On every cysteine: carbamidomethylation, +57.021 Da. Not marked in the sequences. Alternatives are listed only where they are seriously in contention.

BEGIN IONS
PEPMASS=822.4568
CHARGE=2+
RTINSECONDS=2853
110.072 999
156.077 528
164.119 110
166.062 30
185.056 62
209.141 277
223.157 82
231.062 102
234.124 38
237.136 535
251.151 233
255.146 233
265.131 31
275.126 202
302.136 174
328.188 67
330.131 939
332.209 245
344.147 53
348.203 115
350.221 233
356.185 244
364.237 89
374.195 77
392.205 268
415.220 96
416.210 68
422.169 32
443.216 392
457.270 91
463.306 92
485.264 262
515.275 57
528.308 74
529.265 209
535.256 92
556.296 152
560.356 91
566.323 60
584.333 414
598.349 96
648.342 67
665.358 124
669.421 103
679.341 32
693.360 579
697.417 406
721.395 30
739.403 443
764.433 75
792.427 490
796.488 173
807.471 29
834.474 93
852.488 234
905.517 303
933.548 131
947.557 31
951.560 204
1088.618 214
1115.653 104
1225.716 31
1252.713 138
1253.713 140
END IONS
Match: DDVILHVLPLHHVH - confident
Chemical formula: C76H118N22O19
Monoisotopic mass: 1642.8944 Da
Mass error: +2.8 ppm
Matched intensity: 76%
Protein match: Malonate--CoA ligase ACSF3, mitochondrial (ACSF3, Q4G176)
Position in protein: 235-248
Neutral mass: 1642.899 Da
Annotation: 110.072 immonium H, 156.077 y1, 223.157 internal-LH-CO, 231.062 b2, 237.136 y2-H2O, 251.151 internal-LH, 255.146 y2, 275.126 internal-HH, 302.136 a3, 328.188 internal-DVI, 330.131 b3, 348.203 internal-PLH, 350.221 internal-LHV, 364.237 internal-ILH, 374.195 y3-H2O, 392.205 y3, 415.220 a4, 443.216 b4, 463.306 internal-VILH, 485.264 internal-PLHH, 528.308 a5, 529.265 y4, 556.296 b5, 584.333 internal-PLHHV, 693.360 b6, 739.403 y6, 764.433 a7, 792.427 b7, 852.488 y7, 905.517 b8, 951.560 y8, 1088.618 y9, 1115.653 b10, 1252.713 b11, 1253.713 b11 13C

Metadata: Organism of origin: Homo sapiens. MS2 fragmentation method: HCD.